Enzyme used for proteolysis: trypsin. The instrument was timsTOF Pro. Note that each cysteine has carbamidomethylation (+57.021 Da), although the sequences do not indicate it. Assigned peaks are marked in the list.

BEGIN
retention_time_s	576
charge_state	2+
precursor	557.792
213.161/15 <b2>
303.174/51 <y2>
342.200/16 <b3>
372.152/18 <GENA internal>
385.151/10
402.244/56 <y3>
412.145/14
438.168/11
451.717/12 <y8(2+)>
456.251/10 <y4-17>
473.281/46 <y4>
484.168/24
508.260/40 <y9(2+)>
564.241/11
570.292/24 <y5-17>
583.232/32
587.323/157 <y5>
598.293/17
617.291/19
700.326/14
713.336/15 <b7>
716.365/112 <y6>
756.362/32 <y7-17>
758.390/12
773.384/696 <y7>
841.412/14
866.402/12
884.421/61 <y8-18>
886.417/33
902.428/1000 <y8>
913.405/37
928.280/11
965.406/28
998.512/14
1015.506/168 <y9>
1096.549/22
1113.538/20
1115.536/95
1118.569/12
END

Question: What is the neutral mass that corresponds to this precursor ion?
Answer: Subtract 1.00728 from the m/z and multiply the result by 2: 1113.569 Da.

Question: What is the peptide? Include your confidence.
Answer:
* VLEGENAVQR (firm, 99%)